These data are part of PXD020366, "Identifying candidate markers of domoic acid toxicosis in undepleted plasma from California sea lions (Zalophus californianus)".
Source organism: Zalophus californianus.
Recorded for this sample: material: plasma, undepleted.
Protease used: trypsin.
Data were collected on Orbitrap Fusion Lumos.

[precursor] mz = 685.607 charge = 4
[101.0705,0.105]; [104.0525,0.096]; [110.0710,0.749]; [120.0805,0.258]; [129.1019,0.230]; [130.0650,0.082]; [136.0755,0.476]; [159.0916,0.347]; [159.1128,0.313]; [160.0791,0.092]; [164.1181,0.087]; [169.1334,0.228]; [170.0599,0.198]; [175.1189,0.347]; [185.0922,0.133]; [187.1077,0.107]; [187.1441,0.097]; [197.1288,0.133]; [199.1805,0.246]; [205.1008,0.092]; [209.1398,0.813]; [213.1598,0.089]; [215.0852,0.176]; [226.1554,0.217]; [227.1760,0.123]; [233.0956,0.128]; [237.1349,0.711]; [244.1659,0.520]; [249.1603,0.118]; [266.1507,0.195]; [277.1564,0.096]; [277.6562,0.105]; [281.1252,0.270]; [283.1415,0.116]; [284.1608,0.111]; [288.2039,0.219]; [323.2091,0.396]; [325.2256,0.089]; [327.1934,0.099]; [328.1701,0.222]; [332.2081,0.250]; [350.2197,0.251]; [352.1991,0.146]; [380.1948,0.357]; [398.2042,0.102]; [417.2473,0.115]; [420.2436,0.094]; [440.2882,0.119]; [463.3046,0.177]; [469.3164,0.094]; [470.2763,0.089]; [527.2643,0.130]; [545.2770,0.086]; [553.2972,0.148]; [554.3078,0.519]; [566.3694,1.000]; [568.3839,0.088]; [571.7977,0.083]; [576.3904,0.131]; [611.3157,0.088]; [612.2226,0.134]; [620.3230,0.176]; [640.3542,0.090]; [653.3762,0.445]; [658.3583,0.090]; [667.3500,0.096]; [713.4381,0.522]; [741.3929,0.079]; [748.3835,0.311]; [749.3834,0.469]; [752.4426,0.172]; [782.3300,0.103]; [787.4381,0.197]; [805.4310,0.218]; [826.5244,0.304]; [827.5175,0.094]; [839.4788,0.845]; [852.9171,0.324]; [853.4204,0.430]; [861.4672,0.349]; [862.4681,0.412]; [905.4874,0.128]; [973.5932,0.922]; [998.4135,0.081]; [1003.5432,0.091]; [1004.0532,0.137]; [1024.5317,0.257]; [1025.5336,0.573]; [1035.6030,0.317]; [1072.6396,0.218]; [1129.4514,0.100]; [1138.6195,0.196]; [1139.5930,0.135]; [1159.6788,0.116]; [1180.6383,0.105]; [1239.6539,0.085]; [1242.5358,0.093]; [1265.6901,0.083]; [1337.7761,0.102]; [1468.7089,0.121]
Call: HVIILMTDGLHNMGGDPVSVVHEIR
Chance of being right: 99%
Modified residues: none
Monoisotopic mass: 2738.3996 Da
Taxon: Zalophus californianus
Neutral mass: 2738.399 Da
Order not shown by the fragments: H1-V2, M6-D16, P17-V18
Fragment matches:
y1 175.1189
y2 288.2039
y3 417.2473
y4 554.3078
y4^2 277.6562
y5 653.3762
y5^2 327.1934
y6 752.4426
y7 839.4788
y7^2 420.2436
y9 1035.6030
b2 237.1349
b3 350.2197
b4 463.3046
b5 576.3904
b16^2 852.9171
b3-H2O 332.2081
b8-H2O 905.4874
a2 209.1398
internal PVS-H2O 266.1507
internal PVS 284.1608
internal HEI 380.1948
Imm-M 104.0525
Imm-H 110.0710
b16^2 iso1 853.4204